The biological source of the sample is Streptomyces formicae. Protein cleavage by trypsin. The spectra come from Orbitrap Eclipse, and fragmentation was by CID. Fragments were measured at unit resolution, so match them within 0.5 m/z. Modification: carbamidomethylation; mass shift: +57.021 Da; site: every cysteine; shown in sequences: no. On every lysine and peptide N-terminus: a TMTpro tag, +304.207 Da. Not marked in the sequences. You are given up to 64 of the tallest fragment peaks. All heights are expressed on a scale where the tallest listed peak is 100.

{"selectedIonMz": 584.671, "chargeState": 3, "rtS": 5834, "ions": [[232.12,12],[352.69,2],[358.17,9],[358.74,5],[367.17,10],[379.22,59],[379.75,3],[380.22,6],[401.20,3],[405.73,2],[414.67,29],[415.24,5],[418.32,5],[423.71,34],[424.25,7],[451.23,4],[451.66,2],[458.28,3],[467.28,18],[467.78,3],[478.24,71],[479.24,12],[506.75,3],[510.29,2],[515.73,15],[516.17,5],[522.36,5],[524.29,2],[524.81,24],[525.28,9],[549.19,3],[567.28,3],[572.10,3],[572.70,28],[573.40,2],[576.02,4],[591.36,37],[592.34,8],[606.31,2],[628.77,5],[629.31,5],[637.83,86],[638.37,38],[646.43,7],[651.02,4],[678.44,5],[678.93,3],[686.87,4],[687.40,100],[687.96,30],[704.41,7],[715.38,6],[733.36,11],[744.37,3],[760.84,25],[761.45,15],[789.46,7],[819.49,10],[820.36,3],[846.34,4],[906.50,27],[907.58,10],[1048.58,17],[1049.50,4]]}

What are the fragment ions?
232.12 (y2), 352.69 (y6(2+)), 367.17 (b5(2+)), 379.22 (y3), 418.32 (b1), 423.71 (b6(2+)), 467.28 (b7(2+)), 478.24 (y4), 479.24 (y4+i), 510.29 (y9(2+)), 515.73 (b8-18(2+)), 524.81 (b8(2+)), 591.36 (y5), 592.34 (y5+i), 637.83 (b10(2+)), 646.43 (b4), 678.44 (b11-18(2+)), 687.40 (b11(2+)), 704.41 (y6), 715.38 (b5-18), 733.36 (b5), 760.84 (b12(2+)), 789.46 (b13(2+)), 819.49 (y7), 820.36 (y7+i), 906.50 (y8), 907.58 (y8+i), 1048.58 (b8), 1049.50 (b8+i)

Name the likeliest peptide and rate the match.
LGGNSLSDLLVFGR (prob. 99%)